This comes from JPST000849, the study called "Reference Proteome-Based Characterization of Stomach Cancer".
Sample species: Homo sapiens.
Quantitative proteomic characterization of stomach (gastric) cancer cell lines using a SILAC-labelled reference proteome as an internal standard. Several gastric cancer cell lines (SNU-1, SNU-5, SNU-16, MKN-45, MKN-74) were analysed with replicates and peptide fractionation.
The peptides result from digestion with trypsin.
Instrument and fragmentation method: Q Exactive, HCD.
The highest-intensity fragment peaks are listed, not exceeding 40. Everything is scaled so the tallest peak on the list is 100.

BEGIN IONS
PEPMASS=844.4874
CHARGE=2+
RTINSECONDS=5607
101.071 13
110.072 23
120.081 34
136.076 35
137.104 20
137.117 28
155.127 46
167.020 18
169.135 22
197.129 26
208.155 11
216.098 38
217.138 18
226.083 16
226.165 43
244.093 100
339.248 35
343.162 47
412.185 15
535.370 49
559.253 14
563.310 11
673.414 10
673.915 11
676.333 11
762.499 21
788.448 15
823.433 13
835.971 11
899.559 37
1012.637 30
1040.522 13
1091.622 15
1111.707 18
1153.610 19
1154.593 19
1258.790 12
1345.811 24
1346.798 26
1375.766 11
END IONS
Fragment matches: 155.13 y1 +K[Label:13C(6)15N(2)], 226.17 y2 +A, 339.25 y3 +L, 535.37 y5 +PV, 762.50 y7 +NL, 899.56 y8 +H, 1012.64 y9 +I, 1111.71 y10 +V, 1258.79 y11 +F, 1345.81 y12 +S, 673.41 y12++, 244.09 b2 +NE, 343.16 b3 +V, 676.33 b6 +SFV, 1040.52 b9 +IHN, 1153.61 b10 +L, 137.12 y1-H2O, 208.16 y2-H2O, 226.08 b2-H2O, 412.19 b4-H2O, 559.25 b5-H2O, 216.10 a2, 835.97 prec-NH3++, 169.14 int. PV-CO, 197.13 int. PV, 110.07 H immonium, 120.08 F immonium, 673.92 y12++ isotope
Proposed peptides:
1) NEVSFVIHNLPVLAK[Label:13C(6)15N(2)]	99%
Formula: C72[13C]6H126N18[15N]2O21; Calculated monoisotopic mass: 1686.9548 Da; Precursor mass error: +3.2 ppm; Backbone bonds with an ion: 12 of 14; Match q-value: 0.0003; Neutral mass: 1686.960 Da